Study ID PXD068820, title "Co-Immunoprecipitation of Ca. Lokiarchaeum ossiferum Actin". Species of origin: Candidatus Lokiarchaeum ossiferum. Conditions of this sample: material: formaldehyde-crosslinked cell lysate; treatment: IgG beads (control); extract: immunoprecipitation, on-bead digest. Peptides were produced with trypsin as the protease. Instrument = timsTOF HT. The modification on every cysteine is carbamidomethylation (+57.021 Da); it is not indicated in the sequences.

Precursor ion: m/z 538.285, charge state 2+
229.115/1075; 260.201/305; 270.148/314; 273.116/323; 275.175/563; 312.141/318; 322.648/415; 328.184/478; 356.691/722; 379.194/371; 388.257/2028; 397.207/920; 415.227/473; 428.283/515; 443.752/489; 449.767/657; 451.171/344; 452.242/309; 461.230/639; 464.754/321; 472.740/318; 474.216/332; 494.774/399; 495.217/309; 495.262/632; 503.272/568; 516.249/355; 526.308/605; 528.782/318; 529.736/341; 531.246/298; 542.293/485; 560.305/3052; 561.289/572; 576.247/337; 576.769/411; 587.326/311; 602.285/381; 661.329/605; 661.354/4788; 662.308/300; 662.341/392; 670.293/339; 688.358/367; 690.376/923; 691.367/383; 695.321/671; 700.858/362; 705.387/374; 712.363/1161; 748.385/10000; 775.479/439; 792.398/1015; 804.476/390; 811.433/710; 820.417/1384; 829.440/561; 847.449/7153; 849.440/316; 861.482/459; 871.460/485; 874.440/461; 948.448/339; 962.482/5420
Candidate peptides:
- LDVSTGDIGAK - very strong
Modifications: none; Molecular formula: C45H78N12O18; Bonds covered: 7 of 10; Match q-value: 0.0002; Source protein: Phosphoglycerate kinase (NEF87_004365, A0ABY6HXD5); Location: 294-304; Residues whose order the peaks leave open: G6-D7, G9-K11
Annotation: [(229.12, "b2"), (275.18, "y3"), (328.18, "b3"), (388.26, "y4"), (397.21, "b4-H2O"), (415.23, "y9-H2O 2+"), (472.74, "y10-H2O 2+"), (542.29, "y6-H2O"), (560.31, "y6"), (661.35, "y7"), (748.39, "y8"), (829.44, "y9-H2O"), (847.45, "y9"), (962.48, "y10")]